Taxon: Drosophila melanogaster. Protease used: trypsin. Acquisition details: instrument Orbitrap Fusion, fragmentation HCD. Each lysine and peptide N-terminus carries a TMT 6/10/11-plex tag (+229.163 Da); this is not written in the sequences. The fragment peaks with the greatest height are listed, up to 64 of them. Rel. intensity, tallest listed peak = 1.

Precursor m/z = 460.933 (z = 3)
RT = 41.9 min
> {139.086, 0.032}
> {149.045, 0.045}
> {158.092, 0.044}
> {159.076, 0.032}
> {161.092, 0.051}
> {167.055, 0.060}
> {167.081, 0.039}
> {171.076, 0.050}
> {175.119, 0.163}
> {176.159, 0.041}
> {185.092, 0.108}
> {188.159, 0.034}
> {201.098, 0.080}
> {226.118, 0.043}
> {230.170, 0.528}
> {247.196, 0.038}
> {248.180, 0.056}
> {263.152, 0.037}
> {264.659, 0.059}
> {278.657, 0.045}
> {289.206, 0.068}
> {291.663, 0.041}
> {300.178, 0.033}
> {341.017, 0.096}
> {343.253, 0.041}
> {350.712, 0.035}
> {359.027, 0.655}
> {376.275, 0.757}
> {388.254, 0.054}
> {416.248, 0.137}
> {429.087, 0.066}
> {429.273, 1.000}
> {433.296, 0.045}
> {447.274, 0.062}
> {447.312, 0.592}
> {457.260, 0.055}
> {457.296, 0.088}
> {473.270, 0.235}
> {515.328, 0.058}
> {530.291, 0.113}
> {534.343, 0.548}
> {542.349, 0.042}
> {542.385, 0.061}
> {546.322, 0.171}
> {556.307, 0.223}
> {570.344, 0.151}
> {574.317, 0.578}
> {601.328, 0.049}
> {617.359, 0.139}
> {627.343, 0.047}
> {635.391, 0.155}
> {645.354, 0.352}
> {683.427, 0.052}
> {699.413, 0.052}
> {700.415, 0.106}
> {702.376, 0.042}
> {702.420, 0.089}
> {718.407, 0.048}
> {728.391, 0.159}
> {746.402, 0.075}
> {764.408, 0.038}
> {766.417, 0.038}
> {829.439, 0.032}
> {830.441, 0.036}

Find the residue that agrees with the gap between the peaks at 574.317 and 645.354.
The gap equals 71.037 and corresponds to alanine (A), which has a residue mass of 71.037.

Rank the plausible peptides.
WGTATTSAK, high

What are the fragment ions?
159.076	int. GT
230.170	cleaved tag
376.275	y1
388.254	a1
416.248	b1
447.312	y2
473.270	b2
534.343	y3
546.322	a3
556.307	b3-18
574.317	b3
617.359	a4
627.343	b4-18
635.391	y4
645.354	b4
718.407	a5
728.391	b5-18
746.402	b5
829.439	b6-18

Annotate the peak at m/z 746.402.
Identity of m/z 746.402: b5 - the first 5 residues (WGTAT), charge 1+.